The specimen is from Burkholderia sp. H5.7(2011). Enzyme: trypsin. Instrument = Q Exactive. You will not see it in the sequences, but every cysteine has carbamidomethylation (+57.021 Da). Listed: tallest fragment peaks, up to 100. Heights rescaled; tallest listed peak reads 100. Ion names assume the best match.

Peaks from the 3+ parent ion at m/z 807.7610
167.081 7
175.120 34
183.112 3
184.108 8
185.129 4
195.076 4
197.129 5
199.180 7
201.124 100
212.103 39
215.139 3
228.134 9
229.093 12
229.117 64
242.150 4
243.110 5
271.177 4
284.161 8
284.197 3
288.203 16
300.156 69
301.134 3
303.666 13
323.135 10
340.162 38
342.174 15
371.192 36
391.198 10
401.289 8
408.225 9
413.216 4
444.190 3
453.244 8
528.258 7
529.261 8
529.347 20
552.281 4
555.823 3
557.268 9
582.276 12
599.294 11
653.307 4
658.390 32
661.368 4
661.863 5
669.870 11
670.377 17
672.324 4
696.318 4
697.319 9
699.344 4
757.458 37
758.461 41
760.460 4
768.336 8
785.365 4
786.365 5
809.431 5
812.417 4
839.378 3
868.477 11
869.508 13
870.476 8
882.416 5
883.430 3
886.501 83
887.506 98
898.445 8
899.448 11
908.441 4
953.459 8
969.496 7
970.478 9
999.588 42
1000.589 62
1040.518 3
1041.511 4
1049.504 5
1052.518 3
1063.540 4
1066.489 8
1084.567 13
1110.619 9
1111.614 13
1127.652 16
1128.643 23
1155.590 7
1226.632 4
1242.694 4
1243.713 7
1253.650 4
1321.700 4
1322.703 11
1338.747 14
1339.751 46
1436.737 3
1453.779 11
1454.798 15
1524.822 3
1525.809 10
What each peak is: none made
Plausible peptides: none found
Measured neutral mass: 2420.261 Da